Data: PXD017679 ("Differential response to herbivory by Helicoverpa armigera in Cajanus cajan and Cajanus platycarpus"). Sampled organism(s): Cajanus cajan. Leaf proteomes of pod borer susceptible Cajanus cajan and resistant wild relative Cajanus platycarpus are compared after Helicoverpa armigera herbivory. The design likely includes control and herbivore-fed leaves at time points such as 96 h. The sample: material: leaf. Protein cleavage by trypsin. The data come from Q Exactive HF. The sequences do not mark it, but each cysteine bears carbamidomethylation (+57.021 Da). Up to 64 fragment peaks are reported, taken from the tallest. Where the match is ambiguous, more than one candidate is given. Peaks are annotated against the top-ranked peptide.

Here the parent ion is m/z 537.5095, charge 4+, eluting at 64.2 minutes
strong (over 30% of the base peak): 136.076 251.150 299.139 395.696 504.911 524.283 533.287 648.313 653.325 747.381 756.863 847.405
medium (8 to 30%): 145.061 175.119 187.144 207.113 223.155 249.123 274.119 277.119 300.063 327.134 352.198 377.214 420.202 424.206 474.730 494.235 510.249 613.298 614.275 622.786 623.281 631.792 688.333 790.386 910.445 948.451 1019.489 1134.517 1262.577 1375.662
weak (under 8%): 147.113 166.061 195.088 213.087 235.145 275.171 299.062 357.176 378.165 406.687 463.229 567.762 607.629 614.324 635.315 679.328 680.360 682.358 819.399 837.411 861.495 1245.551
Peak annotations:
y1 +R: 175.119
y3 +TT: 377.214
y4 +F: 524.283
y5 +E: 653.325
y6 +H: 790.386
y6²⁺: 395.696
y7 +G: 847.405
y7²⁺: 424.206
y8 +T: 948.451
y8²⁺: 474.730
y9 +A: 1019.489
y9²⁺: 510.249
y10 +D: 1134.517
y10²⁺: 567.762
y11 +Q: 1262.577
y11²⁺: 631.792
y12 +L: 1375.662
y12²⁺: 688.333
y13²⁺ +H: 756.863
y13³⁺: 504.911
b2 +GS: 145.061
b13²⁺: 679.328
y11-NH3: 1245.551
y11-H2O²⁺: 622.786
y11-NH3²⁺: 623.281
b3-H2O: 274.119
int(GH): 195.088
int(IH-CO): 223.155
int(FT): 249.123
int(IH): 251.150
int(FE): 277.119
int(TIH): 352.198
int(LQD): 357.176
int(FET): 378.165
int(HLQD): 494.235
Peptide call: GSFETIHLQDATGHEFTTR
Confidence: moderate
Alternative assignments: GSFETIHIQDATGHEFTTR (very weak)
The I/L forms fit the peaks equally well.
Precursor neutral mass: 2146.009 Da
Probably mixed in: YYVDLMNR/2 at m/z 537.26, with b2 327.134, y3 420.202, y4 533.287, y5 648.313, y6 747.381, y7 910.445